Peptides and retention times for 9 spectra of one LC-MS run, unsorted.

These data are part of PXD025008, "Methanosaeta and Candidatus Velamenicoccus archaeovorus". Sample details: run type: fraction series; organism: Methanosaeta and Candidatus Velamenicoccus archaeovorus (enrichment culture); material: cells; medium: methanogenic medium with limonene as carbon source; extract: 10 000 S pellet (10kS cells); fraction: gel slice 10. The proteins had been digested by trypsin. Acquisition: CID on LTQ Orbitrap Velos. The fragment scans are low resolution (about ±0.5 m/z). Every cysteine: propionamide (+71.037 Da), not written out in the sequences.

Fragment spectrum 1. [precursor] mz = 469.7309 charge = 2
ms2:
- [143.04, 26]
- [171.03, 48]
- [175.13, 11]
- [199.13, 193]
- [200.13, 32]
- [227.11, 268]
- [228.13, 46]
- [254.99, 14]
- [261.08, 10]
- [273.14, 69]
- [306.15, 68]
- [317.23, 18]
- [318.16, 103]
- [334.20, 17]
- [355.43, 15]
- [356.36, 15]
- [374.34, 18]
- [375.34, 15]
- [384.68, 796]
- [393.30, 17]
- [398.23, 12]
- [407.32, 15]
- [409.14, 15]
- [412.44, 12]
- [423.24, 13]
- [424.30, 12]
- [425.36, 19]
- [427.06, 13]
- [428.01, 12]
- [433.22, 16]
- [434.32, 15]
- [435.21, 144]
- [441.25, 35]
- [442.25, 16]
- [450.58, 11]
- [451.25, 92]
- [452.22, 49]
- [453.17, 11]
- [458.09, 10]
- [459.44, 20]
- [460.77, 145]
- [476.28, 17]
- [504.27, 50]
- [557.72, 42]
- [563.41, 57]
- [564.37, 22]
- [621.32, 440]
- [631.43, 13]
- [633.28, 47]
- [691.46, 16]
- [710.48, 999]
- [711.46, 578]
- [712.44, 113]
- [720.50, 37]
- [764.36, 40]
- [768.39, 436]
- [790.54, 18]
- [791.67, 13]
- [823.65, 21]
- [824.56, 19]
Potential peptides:
#1 GLFWEMR | 0.99
Fragment assignments: 384.68 y5(2+) | 621.32 y4 | 768.39 y5 | 460.77 parent-H2O(2+) | 435.21 y3 | 318.16 b3 | 306.15 y2 | 504.27 b4 | 171.03 b2 | 633.28 b5 | 764.36 b6 | 441.25 y6(2+) | 143.04 a2
Retention time: 59.3 min

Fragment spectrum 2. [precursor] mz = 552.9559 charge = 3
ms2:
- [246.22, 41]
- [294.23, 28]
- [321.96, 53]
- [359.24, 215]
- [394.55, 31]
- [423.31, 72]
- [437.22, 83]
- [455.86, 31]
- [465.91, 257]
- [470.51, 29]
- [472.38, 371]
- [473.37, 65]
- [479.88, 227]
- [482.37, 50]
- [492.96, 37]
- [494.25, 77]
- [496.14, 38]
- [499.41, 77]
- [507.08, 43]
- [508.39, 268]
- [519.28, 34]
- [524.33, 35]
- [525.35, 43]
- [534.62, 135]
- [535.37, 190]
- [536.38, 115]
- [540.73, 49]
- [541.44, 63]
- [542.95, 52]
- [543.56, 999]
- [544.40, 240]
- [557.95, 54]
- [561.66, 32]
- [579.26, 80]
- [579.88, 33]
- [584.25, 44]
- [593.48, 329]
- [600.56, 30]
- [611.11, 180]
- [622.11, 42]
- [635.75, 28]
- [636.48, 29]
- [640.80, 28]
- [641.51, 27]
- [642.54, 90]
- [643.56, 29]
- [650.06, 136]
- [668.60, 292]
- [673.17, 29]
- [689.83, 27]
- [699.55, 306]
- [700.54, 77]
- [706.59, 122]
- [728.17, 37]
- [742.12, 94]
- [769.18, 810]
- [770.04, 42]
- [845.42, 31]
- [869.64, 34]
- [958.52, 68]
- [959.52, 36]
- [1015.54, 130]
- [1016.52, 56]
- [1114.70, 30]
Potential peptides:
#1 CFDVHDGLGVALLAR | 0.99
Fragment assignments: 543.56 y5 | 472.38 y4 | 593.48 b11(2+) | 699.55 y7 | 668.60 y13(2+) | 508.39 b9(2+) | 544.40 y5 iso1 | 479.88 b8(2+) | 359.24 y3 | 611.11 y12(2+) | 650.06 b12(2+) | 1015.54 b9 | 706.59 b13(2+) | 742.12 y14(2+) or b14(2+) | 642.54 y6 | 437.22 b3 | 700.54 y7 iso1 | 423.31 b7(2+) | 958.52 b8 | 473.37 y4 iso1 | 1016.52 b9 iso1 | 557.95 b10(2+) | 246.22 y2 | 492.96 y10(2+) | 959.52 b8 iso1 | 869.64 y9 | 561.66 y11(2+) | 845.42 b7 | 1114.70 b10 | 643.56 y6 iso1 | 294.23 a2
Retention time: 62.3 min

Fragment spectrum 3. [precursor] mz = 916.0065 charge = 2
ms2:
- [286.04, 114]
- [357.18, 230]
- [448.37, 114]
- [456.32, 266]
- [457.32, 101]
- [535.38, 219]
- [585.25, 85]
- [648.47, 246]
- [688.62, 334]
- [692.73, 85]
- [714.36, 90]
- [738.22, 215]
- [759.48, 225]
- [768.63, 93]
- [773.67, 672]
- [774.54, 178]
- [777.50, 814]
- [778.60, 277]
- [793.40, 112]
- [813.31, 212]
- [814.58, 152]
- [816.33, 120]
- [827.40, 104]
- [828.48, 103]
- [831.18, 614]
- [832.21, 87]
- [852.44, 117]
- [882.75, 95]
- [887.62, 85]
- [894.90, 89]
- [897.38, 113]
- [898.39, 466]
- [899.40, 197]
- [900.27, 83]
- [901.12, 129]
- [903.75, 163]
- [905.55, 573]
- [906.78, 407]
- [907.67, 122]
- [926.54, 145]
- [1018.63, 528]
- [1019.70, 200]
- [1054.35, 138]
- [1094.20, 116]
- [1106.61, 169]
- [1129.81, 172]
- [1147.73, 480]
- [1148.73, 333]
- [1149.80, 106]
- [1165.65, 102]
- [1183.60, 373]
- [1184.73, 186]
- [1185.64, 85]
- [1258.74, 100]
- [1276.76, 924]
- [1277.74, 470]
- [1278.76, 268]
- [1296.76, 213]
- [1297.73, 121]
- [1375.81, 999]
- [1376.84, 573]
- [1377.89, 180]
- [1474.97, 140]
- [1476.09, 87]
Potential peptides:
#1 AVDAVVEELKELSTSIK | 0.99
Fragment assignments: 1375.81 y12 | 1276.76 y11 | 777.50 y7 | 773.67 y14(2+) | 831.18 y15(2+) | 905.55 y8 | 1376.84 y12 iso1 | 1018.63 y9 | 1147.73 y10 | 1277.74 y11 iso1 | 1183.60 b11 | 688.62 y12(2+) | 1148.73 y10 iso1 | 778.60 y7 iso1 | 456.32 b5 | 648.47 y6 | 357.18 b4 | 759.48 y7-H2O | 535.38 y5 | 738.22 y13(2+) | 1296.76 b12 | 813.31 b8 | 1019.70 y9 iso1 | 1184.73 b11 iso1 | 926.54 b9 | 1474.97 y13 | 1297.73 b12 iso1 | 448.37 y4 | 286.04 b3 | 1165.65 b11-H2O | 457.32 b5 iso1 | 1258.74 y11-H2O | 1476.09 y13 iso1 | 887.62 y8-H2O
Retention time: 74.4 min

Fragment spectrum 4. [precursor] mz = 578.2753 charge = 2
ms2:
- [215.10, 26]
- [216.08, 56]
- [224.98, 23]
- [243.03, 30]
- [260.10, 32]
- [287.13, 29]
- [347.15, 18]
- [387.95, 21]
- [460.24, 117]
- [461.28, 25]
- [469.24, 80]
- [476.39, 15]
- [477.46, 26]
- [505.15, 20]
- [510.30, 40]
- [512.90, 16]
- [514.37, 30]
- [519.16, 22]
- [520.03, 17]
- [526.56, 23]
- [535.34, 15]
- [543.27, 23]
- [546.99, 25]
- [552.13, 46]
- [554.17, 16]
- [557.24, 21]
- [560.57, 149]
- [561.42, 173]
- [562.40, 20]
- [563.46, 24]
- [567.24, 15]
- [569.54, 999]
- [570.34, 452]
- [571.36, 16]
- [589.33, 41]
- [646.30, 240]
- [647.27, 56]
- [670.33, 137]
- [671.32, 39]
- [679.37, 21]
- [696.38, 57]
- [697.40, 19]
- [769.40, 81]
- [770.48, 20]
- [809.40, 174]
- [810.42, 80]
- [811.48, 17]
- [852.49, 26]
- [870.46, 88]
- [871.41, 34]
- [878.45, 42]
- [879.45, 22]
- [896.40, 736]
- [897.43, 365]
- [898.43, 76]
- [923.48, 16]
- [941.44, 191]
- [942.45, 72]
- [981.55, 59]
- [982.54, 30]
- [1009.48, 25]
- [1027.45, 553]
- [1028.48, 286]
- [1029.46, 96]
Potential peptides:
#1 KMSYGEGVER | 0.99
Fragment assignments: 569.54 parent-H2O(2+) | 896.40 y8 | 1027.45 y9 | 897.43 y8 iso1 | 1028.48 y9 iso1 | 646.30 y6 | 809.40 y7 | 460.24 y4 | 810.42 y7 iso1 | 981.55 b9 | 696.38 b6 | 647.27 y6 iso1 | 878.45 y8-H2O | 589.33 y5 | 510.30 b4 | 260.10 b2 | 243.03 b2-NH3 | 982.54 b9 iso1 | 514.37 y9(2+) | 287.13 y2-NH3 | 852.49 b8 | 1009.48 y9-H2O | 461.28 y4 iso1 | 679.37 b6-NH3 | 697.40 b6 iso1 | 347.15 b3 | 567.24 b5
Retention time: 16.6 min

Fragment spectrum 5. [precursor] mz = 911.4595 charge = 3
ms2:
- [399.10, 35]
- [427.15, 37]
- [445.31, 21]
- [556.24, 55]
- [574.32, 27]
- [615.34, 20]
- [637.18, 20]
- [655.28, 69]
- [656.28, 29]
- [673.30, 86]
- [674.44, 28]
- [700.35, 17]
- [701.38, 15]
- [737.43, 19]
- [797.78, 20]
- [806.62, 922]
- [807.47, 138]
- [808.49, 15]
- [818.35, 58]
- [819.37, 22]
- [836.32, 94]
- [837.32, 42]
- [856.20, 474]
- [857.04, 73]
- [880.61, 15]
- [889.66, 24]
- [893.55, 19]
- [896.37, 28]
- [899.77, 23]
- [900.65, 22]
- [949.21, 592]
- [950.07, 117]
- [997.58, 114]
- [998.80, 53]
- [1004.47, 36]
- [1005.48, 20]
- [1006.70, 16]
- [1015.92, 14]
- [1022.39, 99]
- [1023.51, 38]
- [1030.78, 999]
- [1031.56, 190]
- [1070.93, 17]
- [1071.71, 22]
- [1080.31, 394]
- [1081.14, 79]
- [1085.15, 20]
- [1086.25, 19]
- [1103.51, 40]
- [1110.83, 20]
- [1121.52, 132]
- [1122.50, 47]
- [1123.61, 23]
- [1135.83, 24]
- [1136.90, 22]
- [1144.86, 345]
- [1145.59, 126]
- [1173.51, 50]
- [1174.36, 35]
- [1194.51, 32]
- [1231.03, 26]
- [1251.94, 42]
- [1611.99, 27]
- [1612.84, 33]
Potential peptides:
#1 ETDVEVYWVPGAFEIPTVAM[Oxidation]HVVK | 0.99
Fragment assignments: 1030.78 y18(2+) | 806.62 y15(2+) | 949.21 y17(2+) | 856.20 y16(2+) | 1080.31 y19(2+) | 1144.86 y20(2+) | 1121.52 b9 | 997.58 y9 | 1022.39 b8 | 836.32 b7 | 673.30 b6 | 655.28 b6-H2O | 818.35 b7-H2O | 556.24 b5-H2O | 1122.50 b9 iso1 | 837.32 b7 iso1 | 1103.51 b9-H2O | 1023.51 b8 iso1 | 427.15 b4-H2O | 1004.47 b8-H2O | 1612.84 y15 iso1 | 656.28 b6-H2O iso1 | 674.44 b6 iso1 | 1611.99 y15 | 574.32 b5 | 819.37 b7-H2O iso1 | 445.31 b4 | 1005.48 b8-H2O iso1 | 700.35 y6
Retention time: 74.4 min

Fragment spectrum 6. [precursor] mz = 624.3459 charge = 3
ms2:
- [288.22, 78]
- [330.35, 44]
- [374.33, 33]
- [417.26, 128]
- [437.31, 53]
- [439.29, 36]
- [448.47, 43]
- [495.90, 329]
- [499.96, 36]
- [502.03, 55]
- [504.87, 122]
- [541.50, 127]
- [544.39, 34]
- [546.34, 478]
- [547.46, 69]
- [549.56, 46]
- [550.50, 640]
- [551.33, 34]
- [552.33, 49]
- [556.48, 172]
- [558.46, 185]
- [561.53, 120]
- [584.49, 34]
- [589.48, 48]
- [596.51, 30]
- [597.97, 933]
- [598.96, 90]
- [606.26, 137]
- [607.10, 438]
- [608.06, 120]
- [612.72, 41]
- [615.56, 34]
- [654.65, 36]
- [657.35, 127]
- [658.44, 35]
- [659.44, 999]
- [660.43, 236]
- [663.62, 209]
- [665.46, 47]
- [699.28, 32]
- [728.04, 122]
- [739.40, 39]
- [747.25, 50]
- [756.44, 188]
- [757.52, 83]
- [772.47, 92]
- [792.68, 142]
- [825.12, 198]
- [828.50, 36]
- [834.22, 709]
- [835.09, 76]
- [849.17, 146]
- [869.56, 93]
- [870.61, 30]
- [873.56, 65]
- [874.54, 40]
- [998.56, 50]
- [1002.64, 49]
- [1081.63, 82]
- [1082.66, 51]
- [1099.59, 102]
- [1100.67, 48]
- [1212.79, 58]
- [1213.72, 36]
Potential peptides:
#1 GFPQNLVIETILEEIR | 0.99
Fragment assignments: 659.44 y5 | 597.97 b11-H2O(2+) | 834.22 y14(2+) | 550.50 b10(2+) | 546.34 y4 | 607.10 b11(2+) | 660.43 y5 iso1 | 663.62 b12(2+) | 825.12 y14-H2O(2+) | 756.44 b7 | 558.46 y9(2+) | 849.17 b15(2+) | 792.68 b14(2+) | 417.26 y3 | 657.35 b6 | 541.50 b10-H2O(2+) | 728.04 b13(2+) | 1099.59 b10 | 869.56 b8 | 772.47 y6 | 757.52 b7 iso1 | 1081.63 b10-H2O | 288.22 y2 | 547.46 y4 iso1 | 873.56 y7 | 1212.79 b11 | 502.03 y8(2+) | 437.31 y7(2+) | 1082.66 b10-H2O iso1 | 998.56 b9 | 1002.64 y8 | 1100.67 b10 iso1 | 330.35 y5(2+) | 874.54 y7 iso1 | 739.40 b7-NH3 | 1213.72 b11 iso1 | 499.96 b9(2+) | 658.44 b6 iso1 | 544.39 b5 | 870.61 b8 iso1
Retention time: 76.0 min

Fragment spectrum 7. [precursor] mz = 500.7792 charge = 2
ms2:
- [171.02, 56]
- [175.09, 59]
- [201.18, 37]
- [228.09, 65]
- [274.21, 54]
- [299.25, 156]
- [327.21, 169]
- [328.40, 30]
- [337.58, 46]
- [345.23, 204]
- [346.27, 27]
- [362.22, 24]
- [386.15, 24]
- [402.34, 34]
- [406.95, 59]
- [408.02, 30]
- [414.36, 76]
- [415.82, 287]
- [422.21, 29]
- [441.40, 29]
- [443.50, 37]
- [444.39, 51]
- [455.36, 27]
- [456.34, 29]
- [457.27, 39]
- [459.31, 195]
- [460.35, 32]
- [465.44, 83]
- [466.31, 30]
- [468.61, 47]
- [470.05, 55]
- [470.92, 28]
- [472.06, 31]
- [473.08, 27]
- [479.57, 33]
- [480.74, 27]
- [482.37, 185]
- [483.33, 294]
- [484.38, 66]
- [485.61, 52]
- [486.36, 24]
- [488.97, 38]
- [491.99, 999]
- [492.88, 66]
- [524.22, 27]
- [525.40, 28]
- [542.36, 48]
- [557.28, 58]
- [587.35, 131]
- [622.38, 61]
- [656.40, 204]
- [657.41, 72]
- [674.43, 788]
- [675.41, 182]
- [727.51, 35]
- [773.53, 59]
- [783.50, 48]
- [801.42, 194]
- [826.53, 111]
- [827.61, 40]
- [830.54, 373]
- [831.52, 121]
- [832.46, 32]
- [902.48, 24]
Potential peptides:
#1 AVGVSQGQVR | 0.99
Fragment assignments: 491.99 parent-H2O(2+) | 674.43 y6 | 830.54 y8 | 415.82 y8(2+) | 656.40 y6-H2O | 459.31 y4 | 675.41 y6 iso1 | 327.21 b4 | 299.25 a4 | 587.35 y5 | 831.52 y8 iso1 | 826.53 b9 | 465.44 y9(2+) | 414.36 b5 | 228.09 b3 | 175.09 y1 | 773.53 y7 | 274.21 y2 | 542.36 b6 | 827.61 b9 iso1 | 727.51 b8 | 402.34 y3 | 460.35 y4 iso1 | 525.40 b6-NH3
Retention time: 15.3 min

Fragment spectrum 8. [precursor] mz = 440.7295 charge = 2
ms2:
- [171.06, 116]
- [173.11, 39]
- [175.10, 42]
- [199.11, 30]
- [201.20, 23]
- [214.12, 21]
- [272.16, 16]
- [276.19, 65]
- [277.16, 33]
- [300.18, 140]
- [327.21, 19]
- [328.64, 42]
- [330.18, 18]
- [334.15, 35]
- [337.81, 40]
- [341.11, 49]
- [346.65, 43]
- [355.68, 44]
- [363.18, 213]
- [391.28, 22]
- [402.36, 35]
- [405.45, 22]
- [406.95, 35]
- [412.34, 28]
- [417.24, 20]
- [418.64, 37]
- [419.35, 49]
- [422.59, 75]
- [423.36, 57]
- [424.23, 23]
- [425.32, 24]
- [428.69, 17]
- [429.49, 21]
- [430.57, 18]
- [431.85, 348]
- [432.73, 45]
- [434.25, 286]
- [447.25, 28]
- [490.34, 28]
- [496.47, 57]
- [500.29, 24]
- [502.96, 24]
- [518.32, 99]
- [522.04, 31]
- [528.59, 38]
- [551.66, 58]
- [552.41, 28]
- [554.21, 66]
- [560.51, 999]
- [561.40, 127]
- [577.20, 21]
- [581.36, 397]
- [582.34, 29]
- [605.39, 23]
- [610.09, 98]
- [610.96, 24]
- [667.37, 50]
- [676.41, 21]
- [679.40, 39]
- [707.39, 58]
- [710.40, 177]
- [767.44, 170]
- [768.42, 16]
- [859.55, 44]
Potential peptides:
#1 LGEFASTR | 0.99
Fragment assignments: 581.36 y5 | 431.85 parent-H2O(2+) | 434.25 y4 | 363.18 y3 | 710.40 y6 | 767.44 y7 | 300.18 b3 | 171.06 b2 | 518.32 b5 | 276.19 y2 | 175.10 y1 | 582.34 y5 iso1 | 490.34 a5 | 447.25 b4 | 500.29 b5-H2O | 605.39 b6 | 417.24 y4-NH3 | 768.42 y7 iso1 | 272.16 a3
Retention time: 24.8 min

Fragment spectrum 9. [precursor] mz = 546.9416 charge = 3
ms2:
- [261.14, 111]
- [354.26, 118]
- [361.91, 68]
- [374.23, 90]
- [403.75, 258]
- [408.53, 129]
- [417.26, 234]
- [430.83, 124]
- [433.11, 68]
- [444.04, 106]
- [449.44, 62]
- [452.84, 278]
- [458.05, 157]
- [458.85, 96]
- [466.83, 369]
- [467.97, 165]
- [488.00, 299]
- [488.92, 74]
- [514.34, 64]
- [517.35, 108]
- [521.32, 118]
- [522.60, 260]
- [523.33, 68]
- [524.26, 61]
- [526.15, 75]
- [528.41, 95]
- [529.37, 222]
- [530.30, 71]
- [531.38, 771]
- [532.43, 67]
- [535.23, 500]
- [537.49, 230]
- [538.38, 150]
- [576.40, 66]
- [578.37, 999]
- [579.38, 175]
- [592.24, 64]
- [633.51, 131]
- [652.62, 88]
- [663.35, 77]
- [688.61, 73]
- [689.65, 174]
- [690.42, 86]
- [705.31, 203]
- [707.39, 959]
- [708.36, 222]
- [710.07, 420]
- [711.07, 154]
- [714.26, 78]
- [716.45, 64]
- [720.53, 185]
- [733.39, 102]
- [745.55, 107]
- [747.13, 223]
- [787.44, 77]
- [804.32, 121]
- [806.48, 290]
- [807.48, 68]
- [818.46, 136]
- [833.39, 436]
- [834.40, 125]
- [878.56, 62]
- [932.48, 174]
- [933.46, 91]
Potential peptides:
#1 AKFNDEQVEGFINK | 0.99
Fragment assignments: 578.37 y5 | 707.39 y6 | 531.38 b9(2+) | 833.39 b7 | 466.83 b8(2+) | 806.48 y7 | 403.75 y7(2+) | 417.26 b7(2+) | 747.13 b13(2+) | 708.36 y6 iso1 | 705.31 b6 | 720.53 y12(2+) | 579.38 y5 iso1 | 932.48 b8 | 633.51 b11(2+) | 834.40 b7 iso1 | 354.26 y6(2+) | 521.32 y4 | 261.14 y2 | 933.46 b8 iso1 | 374.23 y3 | 807.48 y7 iso1 | 576.40 b5
Retention time: 40.7 min